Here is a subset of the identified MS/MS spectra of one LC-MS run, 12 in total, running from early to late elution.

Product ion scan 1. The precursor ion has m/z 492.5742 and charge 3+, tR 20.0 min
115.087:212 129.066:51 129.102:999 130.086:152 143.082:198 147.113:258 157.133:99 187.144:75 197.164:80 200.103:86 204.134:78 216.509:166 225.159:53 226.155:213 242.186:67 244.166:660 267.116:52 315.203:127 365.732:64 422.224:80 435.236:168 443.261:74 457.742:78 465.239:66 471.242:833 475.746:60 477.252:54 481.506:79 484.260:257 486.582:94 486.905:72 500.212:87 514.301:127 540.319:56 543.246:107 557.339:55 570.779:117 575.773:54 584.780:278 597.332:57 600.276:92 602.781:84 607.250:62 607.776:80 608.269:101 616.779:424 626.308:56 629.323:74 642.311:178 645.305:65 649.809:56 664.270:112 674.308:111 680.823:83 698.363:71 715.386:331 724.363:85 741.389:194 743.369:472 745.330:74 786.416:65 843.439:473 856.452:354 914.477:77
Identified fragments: 147.113 [y1+], 244.166 [y2+], 715.386 [y6+], 435.236 [y8++], 607.250 [b5+], 664.270 [b6+], 616.779 [b11++], 129.102 [y1-H2O+], 130.086 [y1-NH3+], 226.155 [y2-H2O+], 698.363 [y6-NH3+], 600.276 [b6-CH4SO+], 607.776 [b11-H2O++], 608.269 [b11-NH3++], 471.242 [precursor-CH4SO+++]
Candidates, best first: {"RM[+15.9949]SSEGPPRMSPK": "very likely, 90%"}
Share of listed intensity explained: 44% | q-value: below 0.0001 | Measured neutral mass: 1474.701 Da
Apparently also in the isolation window: KLNDAQAPK/2 at m/z 492.78, with 242.186 [b2+], 315.203 [y3+], 443.261 [y4+], 514.301 [y5+], 629.323 [y6+], 741.389 [b7+], 743.369 [y7+], 856.452 [y8+]

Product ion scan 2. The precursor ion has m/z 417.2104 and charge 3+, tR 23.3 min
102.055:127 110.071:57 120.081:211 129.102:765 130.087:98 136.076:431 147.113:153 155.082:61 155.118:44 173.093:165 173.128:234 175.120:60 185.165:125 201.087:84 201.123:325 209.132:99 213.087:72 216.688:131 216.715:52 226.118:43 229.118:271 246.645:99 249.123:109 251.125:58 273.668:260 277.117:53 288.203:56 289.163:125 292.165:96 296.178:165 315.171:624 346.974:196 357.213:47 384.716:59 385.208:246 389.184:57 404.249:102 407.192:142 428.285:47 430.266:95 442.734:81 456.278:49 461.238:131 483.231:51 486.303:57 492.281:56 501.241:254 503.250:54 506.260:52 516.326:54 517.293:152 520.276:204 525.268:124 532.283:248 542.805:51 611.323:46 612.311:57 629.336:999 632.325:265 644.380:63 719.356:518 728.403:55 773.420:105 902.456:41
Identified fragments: 147.113 [y1+], 516.326 [y4+], 644.380 [y5+], 773.420 [y6+], 902.456 [y7+], 525.268 [y8++], 201.087 [b2+], 129.102 [y1-H2O+], 130.087 [y1-NH3+], 442.734 [y7-H2O++], 173.093 [a2+], 102.055 [imm E], 120.081 [imm F]
Candidates, best first: {"AEFEEQNVRK": "very likely, 90%"}
Share of listed intensity explained: 21% | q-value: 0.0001 | Measured neutral mass: 1248.609 Da

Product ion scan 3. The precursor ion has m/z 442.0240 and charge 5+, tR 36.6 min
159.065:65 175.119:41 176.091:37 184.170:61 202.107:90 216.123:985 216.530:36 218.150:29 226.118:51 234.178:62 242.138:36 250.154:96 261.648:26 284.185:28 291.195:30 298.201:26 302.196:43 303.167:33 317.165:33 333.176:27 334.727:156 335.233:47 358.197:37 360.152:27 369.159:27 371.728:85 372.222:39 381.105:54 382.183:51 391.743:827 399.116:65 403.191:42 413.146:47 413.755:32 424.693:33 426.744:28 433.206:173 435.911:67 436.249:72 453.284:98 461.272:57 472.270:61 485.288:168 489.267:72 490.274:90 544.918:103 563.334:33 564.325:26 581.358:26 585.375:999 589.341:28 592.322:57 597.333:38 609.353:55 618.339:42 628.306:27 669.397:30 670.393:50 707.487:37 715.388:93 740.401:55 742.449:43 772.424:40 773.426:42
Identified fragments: 218.150 [y2+], 461.272 [y4+], 317.165 [b5++], 403.191 [b7++], 544.918 [b13+++]
Candidates, best first: {"HRNPQGDWSRPWDLDKAK": "very likely, 90%"}
Share of listed intensity explained: 4% | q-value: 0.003 | Measured neutral mass: 2205.084 Da
Apparently also in the isolation window: KNPLPPSVGVADK/3 at m/z 441.25, with 333.176 [y3+], 453.284 [b4+], 489.267 [y5+], 772.424 [y8+]

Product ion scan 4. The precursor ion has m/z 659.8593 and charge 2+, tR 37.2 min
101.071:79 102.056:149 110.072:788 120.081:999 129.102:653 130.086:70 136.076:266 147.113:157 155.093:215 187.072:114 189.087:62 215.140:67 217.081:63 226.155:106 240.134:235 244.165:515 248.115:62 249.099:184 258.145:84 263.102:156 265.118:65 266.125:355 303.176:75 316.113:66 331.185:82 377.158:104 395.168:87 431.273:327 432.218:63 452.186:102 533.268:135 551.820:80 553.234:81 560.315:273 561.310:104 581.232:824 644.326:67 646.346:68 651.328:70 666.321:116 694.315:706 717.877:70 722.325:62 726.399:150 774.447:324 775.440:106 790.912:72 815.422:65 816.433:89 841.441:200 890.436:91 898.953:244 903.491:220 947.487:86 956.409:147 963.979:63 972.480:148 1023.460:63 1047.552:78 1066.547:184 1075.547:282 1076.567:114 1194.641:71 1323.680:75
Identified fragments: 147.113 [y1+], 244.165 [y2+], 551.820 [y9++], 217.081 [b2+], 947.487 [b8+], 1075.547 [b9+], 129.102 [y1-H2O+], 130.086 [y1-NH3+], 226.155 [y2-H2O+], 189.087 [a2+], 1047.552 [a9+], 101.071 [imm Q], 136.076 [imm Y]
Candidates, best first: {"TDNIARIYQPK": "very likely, 90%"}
Share of listed intensity explained: 21% | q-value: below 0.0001 | Measured neutral mass: 1317.704 Da

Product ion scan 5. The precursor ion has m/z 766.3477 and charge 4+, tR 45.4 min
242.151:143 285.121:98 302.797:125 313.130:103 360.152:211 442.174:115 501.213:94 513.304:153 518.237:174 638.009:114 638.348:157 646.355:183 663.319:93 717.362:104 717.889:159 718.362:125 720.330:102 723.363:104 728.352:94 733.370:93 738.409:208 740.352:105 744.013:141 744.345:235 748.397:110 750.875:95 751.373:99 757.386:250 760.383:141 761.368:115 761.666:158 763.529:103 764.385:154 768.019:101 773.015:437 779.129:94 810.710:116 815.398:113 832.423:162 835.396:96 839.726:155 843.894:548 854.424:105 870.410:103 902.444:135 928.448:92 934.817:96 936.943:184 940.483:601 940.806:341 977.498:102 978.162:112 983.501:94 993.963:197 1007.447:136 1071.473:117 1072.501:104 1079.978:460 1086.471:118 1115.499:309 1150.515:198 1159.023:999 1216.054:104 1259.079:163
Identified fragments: 646.355 [y6+], 832.423 [y7+], 750.875 [y13++], 815.398 [y14++], 843.894 [y15++], 936.943 [y16++], 993.963 [y17++], 1079.978 [y19++], 720.330 [y19+++], 1115.499 [y20++], 744.013 [y20+++], 1159.023 [y21++], 773.015 [y21+++], 810.710 [y22+++], 1259.079 [y23++], 839.726 [y23+++], 360.152 [b4+], 835.396 [y15-NH3++], 1071.473 [y19-NH3++], 1150.515 [y21-NH3++], 285.121 [b3-H2O+], 744.345 [y20+++ 13C], 751.373 [y13++ 13C]
Candidates, best first: {"SSQGWSISAGDNWGESSRSNHWGEANKK": "very likely, 90%"}
Share of listed intensity explained: 49% | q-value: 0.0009 | Measured neutral mass: 3061.362 Da

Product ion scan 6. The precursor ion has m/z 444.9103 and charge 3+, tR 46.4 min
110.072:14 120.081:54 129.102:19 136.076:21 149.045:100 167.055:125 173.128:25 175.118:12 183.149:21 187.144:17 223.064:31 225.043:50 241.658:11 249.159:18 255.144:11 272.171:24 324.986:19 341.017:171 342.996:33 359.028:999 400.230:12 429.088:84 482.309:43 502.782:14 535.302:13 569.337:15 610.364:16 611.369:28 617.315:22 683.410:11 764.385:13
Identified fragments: 175.118 [y1+], 272.171 [y2+], 482.309 [y4+], 241.658 [y4++], 569.337 [y5+], 617.315 [b6+], 764.385 [b7+], 255.144 [y2-NH3+], 120.081 [imm F]
Candidates, best first: {"NFRGAAFSPIPR": "very likely, 90%"}
Share of listed intensity explained: 10% | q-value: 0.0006 | Measured neutral mass: 1331.709 Da

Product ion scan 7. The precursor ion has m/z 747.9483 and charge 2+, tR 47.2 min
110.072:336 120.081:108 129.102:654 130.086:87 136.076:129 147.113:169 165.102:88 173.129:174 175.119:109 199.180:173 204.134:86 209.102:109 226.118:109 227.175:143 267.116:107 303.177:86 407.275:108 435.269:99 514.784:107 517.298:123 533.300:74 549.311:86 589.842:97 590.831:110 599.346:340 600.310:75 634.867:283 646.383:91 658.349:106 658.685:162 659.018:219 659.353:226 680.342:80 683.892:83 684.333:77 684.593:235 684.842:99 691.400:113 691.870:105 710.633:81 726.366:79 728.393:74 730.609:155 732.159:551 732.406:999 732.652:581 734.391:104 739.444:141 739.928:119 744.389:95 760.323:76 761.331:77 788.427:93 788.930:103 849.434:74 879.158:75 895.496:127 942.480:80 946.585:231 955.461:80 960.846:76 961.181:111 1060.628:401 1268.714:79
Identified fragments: 147.113 [y1+], 204.134 [y2+], 946.585 [y9+], 1060.628 [y10+], 599.346 [y11++], 1268.714 [y12+], 634.867 [y12++], 691.400 [y13++], 227.175 [b2+], 435.269 [b4+], 549.311 [b5+], 533.300 [b10++], 589.842 [b11++], 646.383 [b12++], 129.102 [y1-H2O+], 130.086 [y1-NH3+], 590.831 [y11-NH3++], 199.180 [a2+], 407.275 [a4+], 739.444 [precursor-NH3++], 110.072 [imm H], 120.081 [imm F]
Candidates, best first: {"ILAHNGFVGRLIGK": "near certain, 99%"}
Share of listed intensity explained: 38% | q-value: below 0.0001 | Measured neutral mass: 1493.882 Da

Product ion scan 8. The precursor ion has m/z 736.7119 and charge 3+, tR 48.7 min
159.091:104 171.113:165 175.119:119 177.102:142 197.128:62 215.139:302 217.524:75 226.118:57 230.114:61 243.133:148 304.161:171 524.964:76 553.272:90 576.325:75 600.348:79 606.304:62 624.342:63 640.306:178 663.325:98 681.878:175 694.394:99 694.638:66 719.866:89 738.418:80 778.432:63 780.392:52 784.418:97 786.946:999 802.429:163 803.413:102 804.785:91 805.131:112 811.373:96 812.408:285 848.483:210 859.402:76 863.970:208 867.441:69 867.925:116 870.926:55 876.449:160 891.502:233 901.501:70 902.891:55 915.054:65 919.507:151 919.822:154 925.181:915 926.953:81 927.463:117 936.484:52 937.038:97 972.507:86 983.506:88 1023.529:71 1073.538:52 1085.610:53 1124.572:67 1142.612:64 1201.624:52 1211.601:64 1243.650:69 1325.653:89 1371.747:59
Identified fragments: 175.119 [y1+], 780.392 [y6+], 936.484 [y8+], 1023.529 [y9+], 1124.572 [y10+], 1211.601 [y11+], 606.304 [y11++], 1325.653 [y12+], 663.325 [y12++], 719.866 [y13++], 812.408 [y15++], 876.449 [y16++], 926.953 [y17++], 983.506 [y18++], 243.133 [b2+], 803.413 [y15-H2O++], 867.441 [y16-H2O++], 867.925 [y16-NH3++], 624.342 [b6-H2O+], 215.139 [a2+], 927.463 [y17++ 13C]
Candidates, best first: {"EILTQGQLNSTSGVNKESFR": "near certain, 99%"}
Share of listed intensity explained: 27% | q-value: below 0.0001 | Measured neutral mass: 2207.114 Da

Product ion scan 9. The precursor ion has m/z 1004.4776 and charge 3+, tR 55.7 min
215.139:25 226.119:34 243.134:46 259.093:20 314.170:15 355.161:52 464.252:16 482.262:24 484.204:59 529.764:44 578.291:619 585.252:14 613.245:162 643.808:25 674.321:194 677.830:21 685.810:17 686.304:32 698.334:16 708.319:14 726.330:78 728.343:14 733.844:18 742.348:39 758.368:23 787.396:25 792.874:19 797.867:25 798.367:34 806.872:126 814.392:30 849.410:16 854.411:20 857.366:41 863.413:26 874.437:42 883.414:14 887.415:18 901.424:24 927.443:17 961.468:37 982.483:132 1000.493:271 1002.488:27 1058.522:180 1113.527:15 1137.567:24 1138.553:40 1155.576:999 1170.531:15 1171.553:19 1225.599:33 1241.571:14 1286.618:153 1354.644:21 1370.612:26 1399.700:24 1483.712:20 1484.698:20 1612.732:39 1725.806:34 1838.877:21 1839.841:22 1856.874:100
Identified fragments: 674.321 [y6+], 874.437 [y8+], 961.468 [y9+], 1058.522 [y10+], 529.764 [y10++], 1155.576 [y11+], 578.291 [y11++], 1286.618 [y12+], 643.808 [y12++], 1399.700 [y13+], 243.134 [b2+], 314.170 [b3+], 686.304 [b6+], 814.392 [b7+], 901.424 [b8+], 1000.493 [b9+], 1225.599 [b11+], 1354.644 [b12+], 677.830 [b12++], 742.348 [b13++], 1612.732 [b14+], 806.872 [b14++], 1725.806 [b15+], 863.413 [b15++], 1856.874 [b16+], 1137.567 [y11-H2O+], 1138.553 [y11-NH3+], 883.414 [b8-H2O+], 982.483 [b9-H2O+], 797.867 [b14-H2O++], 854.411 [b15-H2O++], 1839.841 [b16-NH3+], 215.139 [a2+], 226.119 [int. PQ], 259.093 [int. EE], 355.161 [int. PQE], 482.262 [int. PPSSL], 484.204 [int. PQEE], 613.245 [int. PQEEE], 726.330 [int. PQEEEI], 798.367 [b14-H2O++ 13C]
Candidates, best first: {"IEAENEKSVPQEEEIMPPSSLPSNNSR": "near certain, 99%"}
Share of listed intensity explained: 90% | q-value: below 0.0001 | Measured neutral mass: 3010.411 Da

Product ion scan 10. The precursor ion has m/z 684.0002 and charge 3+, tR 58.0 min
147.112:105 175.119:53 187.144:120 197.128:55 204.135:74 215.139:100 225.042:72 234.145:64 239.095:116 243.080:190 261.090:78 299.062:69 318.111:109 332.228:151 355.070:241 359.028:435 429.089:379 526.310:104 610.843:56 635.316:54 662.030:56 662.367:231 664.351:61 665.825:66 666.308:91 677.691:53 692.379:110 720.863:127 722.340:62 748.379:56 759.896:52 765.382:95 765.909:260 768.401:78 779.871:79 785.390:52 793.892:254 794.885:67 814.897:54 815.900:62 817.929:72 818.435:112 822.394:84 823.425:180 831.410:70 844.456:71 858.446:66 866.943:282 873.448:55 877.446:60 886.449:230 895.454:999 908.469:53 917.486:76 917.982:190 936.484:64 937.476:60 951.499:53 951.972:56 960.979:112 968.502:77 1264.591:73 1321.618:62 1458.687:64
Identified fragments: 147.112 [y1+], 204.135 [y2+], 332.228 [y3+], 526.310 [y5+], 951.499 [y8+], 610.843 [y10++], 692.379 [y11++], 765.909 [y12++], 823.425 [y13++], 866.943 [y14++], 895.454 [y15++], 960.979 [y16++], 261.090 [b2+], 318.111 [b3+], 886.449 [y15-H2O++], 951.972 [y16-H2O++], 243.080 [b2-H2O+]
Candidates, best first: {"[+42.0106]-SMGSDFYLRYYVGHKGK": "near certain, 99%"}
Share of listed intensity explained: 40% | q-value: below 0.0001 | Measured neutral mass: 2048.979 Da

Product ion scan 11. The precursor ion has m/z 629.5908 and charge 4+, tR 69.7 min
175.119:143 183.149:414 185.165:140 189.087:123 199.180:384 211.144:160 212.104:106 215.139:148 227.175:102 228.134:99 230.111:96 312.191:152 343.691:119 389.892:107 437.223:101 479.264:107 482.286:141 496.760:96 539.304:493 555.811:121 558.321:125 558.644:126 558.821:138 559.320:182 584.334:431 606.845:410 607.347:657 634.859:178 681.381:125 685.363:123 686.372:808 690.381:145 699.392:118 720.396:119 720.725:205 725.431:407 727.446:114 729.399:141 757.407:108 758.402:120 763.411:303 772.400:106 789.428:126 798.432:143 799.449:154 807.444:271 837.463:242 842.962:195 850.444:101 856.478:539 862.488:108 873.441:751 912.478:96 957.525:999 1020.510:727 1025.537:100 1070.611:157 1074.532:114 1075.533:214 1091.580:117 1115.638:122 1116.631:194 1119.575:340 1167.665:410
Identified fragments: 175.119 [y1+], 482.286 [y4+], 539.304 [y5+], 686.372 [y6+], 343.691 [y6++], 799.449 [y7+], 856.478 [y8+], 957.525 [y9+], 479.264 [y9++], 1070.611 [y10+], 1167.665 [y11+], 584.334 [y11++], 389.892 [y11+++], 634.859 [y12++], 189.087 [b2+], 559.320 [b5+], 873.441 [b8+], 437.223 [b8++], 1020.510 [b9+], 1119.575 [b10+], 690.381 [y13-NH3++], 850.444 [b16-NH3++], 1091.580 [a10+], 183.149 [int. PI-CO], 211.144 [int. PI], 215.139 [int. IT], 228.134 [int. VQ], 312.191 [int. TPI]
Candidates, best first: {"TSITRQADFVQTPITGIFGGHIR": "near certain, 99%"}
Share of listed intensity explained: 57% | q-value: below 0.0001 | Measured neutral mass: 2514.334 Da

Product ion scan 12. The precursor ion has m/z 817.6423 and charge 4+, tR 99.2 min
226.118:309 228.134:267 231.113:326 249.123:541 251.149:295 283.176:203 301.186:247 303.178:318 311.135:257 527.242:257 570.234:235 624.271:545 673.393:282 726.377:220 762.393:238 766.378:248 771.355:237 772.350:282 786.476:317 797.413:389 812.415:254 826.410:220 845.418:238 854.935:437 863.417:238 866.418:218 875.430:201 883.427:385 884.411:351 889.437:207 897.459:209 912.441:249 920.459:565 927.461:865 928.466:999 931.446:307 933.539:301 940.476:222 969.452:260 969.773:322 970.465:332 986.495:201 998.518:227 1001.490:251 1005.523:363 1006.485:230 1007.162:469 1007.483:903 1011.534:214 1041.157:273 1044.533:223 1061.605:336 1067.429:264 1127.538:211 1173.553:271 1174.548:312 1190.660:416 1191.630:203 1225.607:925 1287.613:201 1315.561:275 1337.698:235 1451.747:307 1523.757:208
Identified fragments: 673.393 [y5+], 786.476 [y6+], 933.539 [y7+], 1061.605 [y8+], 1190.660 [y9+], 1337.698 [y10+], 1451.747 [y11+], 726.377 [y11++], 797.413 [y13++], 854.935 [y14++], 920.459 [y15++], 1005.523 [y17++], 1127.538 [y19++], 1225.607 [y21++], 969.452 [y25+++], 1007.162 [y26+++], 249.123 [b2+], 1315.561 [b12+], 1041.157 [b27+++], 231.113 [b2-H2O+], 771.355 [b14-H2O++]
Candidates, best first: {"FTLDCTHPVEDGIMDAANFEQFLQERIK": "near certain, 99%"}
Share of listed intensity explained: 37% | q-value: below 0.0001 | Measured neutral mass: 3266.540 Da

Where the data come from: Sample: Mus musculus. The study asks which proteins bind ARAF in NRAS-mutated mouse melanoma cells. Endogenous ARAF was immunoprecipitated from ARAF-only cells (BRAF and CRAF double knockout, 5 replicates) and from control cells with shRNA knockdown of ARAF (4 replicates). The immune complexes were compared by label-free quantitative LC-MS/MS. NP40 lysis; anti-ARAF immunoprecipitation with protein-A magnetic beads; on-bead trypsin/LysC digestion; C18 StageTip desalting; nanoLC on a 50 cm C18 column; Q Exactive HF-X, data-dependent top-20 HCD, label-free. Experimental condition: strain: NRAS-mutated mouse melanoma cells; material: cultured melanoma cells; medium: HAM F-12 with 10% fetal bovine serum; extract: anti-ARAF immunoprecipitation, on-bead tryptic digest. Digestion of the proteins employed trypsin. MS2 spectra: HCD, acquired on Q Exactive HF-X.